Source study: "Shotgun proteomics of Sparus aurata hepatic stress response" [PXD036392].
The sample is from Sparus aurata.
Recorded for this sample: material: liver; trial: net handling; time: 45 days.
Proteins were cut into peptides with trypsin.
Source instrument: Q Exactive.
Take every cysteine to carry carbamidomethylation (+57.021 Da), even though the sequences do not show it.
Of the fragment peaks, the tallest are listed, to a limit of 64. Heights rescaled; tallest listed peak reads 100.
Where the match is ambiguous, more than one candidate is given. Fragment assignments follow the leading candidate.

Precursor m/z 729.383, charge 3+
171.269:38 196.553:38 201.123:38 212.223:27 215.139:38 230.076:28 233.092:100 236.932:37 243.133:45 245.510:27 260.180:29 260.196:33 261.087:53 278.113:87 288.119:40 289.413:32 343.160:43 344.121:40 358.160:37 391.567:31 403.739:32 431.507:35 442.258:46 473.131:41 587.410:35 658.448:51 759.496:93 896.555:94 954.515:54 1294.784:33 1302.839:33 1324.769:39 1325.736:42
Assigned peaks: 260.196 = y(2) | 587.410 = y(5) | 658.448 = y(6) | 759.496 = y(7) | 896.555 = y(8) | 278.113 = b(2) | 261.087 = b(2)-NH3 | 343.160 = int. NDL | 344.121 = int. NND | 358.160 = int. DLE
Leading candidate: YNNDLELEDAIHTAILTLK
Estimated probability: 90%
Calculated mass: 2185.1267 Da | Explained intensity: 38% | Backbone bonds with an ion: 6 of 18 | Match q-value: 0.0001 | Species: Sparus aurata | Order not shown by the fragments: Y1-N2, N3-I11, I15-T17, L18-K19